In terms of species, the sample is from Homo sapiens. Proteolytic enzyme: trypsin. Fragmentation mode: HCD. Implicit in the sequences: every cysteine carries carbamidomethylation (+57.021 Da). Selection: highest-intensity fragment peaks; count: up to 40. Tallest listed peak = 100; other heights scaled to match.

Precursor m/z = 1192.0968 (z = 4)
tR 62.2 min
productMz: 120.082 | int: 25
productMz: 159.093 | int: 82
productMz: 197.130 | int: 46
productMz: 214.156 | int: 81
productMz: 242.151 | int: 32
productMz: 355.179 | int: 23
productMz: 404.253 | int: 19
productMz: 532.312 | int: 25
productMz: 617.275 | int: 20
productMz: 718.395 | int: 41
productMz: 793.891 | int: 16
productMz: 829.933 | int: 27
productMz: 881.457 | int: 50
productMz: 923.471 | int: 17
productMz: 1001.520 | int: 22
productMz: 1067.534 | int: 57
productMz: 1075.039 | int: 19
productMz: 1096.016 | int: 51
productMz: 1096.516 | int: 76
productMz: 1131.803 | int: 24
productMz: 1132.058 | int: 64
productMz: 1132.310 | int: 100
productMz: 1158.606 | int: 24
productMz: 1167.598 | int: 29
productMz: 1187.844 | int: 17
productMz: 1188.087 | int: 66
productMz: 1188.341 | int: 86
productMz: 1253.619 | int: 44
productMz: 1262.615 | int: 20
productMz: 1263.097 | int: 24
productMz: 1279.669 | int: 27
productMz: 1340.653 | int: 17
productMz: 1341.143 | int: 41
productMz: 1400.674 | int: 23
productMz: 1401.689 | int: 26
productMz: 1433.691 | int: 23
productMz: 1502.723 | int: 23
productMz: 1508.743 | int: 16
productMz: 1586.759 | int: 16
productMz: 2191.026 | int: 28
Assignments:
m/z 1132.310: y36^4 2nd isotope
m/z 1188.341: p-NH3^4 2nd isotope
m/z 159.093: imm(W)
m/z 214.156: a2
m/z 1096.516: y16^2 isotope
m/z 1188.087: p-NH3^4 isotope
m/z 1132.058: y36^4 isotope
m/z 1067.534: y7
m/z 1096.016: y16^2
m/z 881.457: y6
m/z 197.130: internal VP
m/z 1253.619: y8
m/z 1341.143: y21^2 isotope
m/z 718.395: y5
m/z 242.151: b2
m/z 1167.598: b10-H2O
m/z 2191.026: y16
m/z 1279.669: b22-NH3^2
m/z 1401.689: y9 isotope
m/z 120.082: imm(F)
m/z 532.312: y4
m/z 1131.803: y36^4
m/z 1433.691: y22^2
m/z 1400.674: y9
m/z 355.179: internal PAW
m/z 1262.615: y19^2
m/z 617.275: internal PAWFD
m/z 404.253: y3
m/z 1340.653: y21^2
m/z 1187.844: p-NH3^4
m/z 793.891: y10^2
m/z 1586.759: y10
m/z 1508.743: y36^3
Best candidate: QLPAWFDQAKFGIFIHWGVFSVPSFGSEWFWWYWQKEK (strong, 90%)
Modifications: none
Formula: C241H310N52O52
Calculated monoisotopic mass: 4764.3212 Da
Precursor error: +7.7 ppm
Source protein: Plasma alpha-L-fucosidase (FUCA2, Q9BTY2)
Species: Homo sapiens
Order not shown by the fragments: Q1-L2, P3-H16, G18-V19, F20-V22, P23-E28, K36-K38